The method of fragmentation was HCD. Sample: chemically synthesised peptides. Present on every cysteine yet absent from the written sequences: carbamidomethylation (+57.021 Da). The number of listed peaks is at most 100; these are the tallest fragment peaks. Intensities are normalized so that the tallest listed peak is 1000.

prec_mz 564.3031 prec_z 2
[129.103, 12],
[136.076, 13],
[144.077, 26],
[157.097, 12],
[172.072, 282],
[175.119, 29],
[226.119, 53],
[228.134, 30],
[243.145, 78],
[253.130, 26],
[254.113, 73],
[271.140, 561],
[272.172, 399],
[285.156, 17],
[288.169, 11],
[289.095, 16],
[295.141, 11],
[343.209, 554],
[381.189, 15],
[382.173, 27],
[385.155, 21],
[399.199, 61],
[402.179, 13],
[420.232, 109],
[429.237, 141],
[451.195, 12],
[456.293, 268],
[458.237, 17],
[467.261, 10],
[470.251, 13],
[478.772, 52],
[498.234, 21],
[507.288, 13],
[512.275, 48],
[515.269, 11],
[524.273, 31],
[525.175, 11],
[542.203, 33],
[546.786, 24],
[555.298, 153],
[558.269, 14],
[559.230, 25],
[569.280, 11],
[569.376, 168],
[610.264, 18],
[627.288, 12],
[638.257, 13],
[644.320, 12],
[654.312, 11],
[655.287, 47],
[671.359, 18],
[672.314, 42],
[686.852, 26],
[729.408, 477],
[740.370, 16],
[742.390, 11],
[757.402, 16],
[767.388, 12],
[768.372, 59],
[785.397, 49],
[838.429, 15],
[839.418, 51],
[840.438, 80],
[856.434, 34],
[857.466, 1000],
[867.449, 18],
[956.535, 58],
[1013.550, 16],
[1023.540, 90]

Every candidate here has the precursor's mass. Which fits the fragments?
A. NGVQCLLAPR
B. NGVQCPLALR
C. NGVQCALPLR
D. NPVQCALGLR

(A)

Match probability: 0.99
Identified fragments: [(175.119, "y1 +R"), (272.172, "y2 +P"), (343.209, "y3 +A"), (456.293, "y4 +L"), (569.376, "y5 +L"), (729.408, "y6 +C"), (857.466, "y7 +Q"), (429.237, "y7(2+)"), (956.535, "y8 +V"), (478.772, "y8(2+)"), (1013.550, "y9 +G"), (172.072, "b2 +NG"), (271.140, "b3 +V"), (399.199, "b4 +Q"), (559.230, "b5 +C"), (672.314, "b6 +L"), (785.397, "b7 +L"), (856.434, "b8 +A"), (840.438, "y7-NH3"), (253.130, "b3-H2O"), (254.113, "b3-NH3"), (381.189, "b4-H2O"), (382.173, "b4-NH3"), (542.203, "b5-NH3"), (655.287, "b6-NH3"), (767.388, "b7-H2O"), (768.372, "b7-NH3"), (838.429, "b8-H2O"), (144.077, "a2"), (243.145, "a3"), (644.320, "a6"), (757.402, "a7"), (555.298, "precursor-H2O(2+)"), (129.103, "internal GV-CO"), (157.097, "internal GV"), (228.134, "internal VQ"), (285.156, "internal GVQ"), (289.095, "internal QC"), (402.179, "internal QCL")]